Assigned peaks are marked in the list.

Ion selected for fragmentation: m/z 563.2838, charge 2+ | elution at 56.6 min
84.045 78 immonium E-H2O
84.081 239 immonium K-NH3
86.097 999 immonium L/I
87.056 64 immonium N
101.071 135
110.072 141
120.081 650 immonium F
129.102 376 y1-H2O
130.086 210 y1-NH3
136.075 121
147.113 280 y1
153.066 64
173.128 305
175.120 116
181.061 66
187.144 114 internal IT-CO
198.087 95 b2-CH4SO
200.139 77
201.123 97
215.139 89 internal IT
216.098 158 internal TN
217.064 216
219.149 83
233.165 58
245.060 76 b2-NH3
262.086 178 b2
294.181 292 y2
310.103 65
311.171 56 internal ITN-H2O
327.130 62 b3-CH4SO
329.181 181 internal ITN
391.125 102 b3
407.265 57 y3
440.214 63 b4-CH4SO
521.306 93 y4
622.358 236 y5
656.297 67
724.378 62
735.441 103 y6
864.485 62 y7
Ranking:
1. M[+15.9949]NEITNIFK | very strong
PTMs: oxidation on M1 | Chemical formula: C49H80N12O16S | Precursor mass error: -0.5 ppm | Explained intensity: 75% | Bond coverage: 7 of 8 | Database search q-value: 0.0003 | Observed mass: 1124.553 Da

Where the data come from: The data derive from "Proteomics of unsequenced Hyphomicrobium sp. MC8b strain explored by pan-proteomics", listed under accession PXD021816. Biological source: Hyphomicrobium sp. MC8b. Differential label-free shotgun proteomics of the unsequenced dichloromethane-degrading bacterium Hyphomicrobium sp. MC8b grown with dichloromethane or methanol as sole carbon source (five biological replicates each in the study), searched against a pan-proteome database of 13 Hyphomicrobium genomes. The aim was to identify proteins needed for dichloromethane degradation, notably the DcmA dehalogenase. Sample conditions: strain: MC8b; material: cells; medium: mineral minimal medium; time: exponential phase; genome: PRJEB40967. The peptides result from digestion with trypsin. The spectra were recorded on Q Exactive HF.